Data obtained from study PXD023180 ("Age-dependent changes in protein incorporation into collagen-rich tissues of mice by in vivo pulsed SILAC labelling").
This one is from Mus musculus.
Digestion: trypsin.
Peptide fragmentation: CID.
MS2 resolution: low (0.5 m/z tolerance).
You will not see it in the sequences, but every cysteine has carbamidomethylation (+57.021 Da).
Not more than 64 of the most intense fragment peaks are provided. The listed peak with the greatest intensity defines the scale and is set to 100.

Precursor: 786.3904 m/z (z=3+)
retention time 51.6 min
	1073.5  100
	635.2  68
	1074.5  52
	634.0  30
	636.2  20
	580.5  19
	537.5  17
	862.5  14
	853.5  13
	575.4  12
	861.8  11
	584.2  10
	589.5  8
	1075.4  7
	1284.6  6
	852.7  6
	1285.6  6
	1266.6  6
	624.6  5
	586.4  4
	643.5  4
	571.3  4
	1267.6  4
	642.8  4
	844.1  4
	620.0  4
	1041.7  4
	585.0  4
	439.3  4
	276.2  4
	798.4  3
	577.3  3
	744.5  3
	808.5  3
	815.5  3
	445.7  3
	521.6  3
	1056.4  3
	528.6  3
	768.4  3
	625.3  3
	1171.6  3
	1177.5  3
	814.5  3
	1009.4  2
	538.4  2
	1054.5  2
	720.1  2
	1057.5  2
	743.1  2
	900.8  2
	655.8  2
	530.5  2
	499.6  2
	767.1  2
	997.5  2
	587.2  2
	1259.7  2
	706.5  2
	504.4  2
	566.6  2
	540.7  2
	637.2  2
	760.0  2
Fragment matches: 276.2 y2 | 635.2 y5 | 862.5 y7 | 1073.5 y9 | 537.5 y9²⁺ | 1259.7 y11 | 997.5 b9 | 1284.6 b12 | 642.8 b12²⁺ | 861.8 b16²⁺ | 1041.7 b19²⁺ | 584.2 b11-H2O²⁺ | 1266.6 b12-H2O | 634.0 b12-H2O²⁺ | 636.2 y5 M+1 | 1074.5 y9 M+1 | 1267.6 b12-H2O M+1 | 1285.6 b12 M+1
Best candidate: VVH[Oxidation]CSDLGLTSVPNNIPFDTR
Confidence: 35%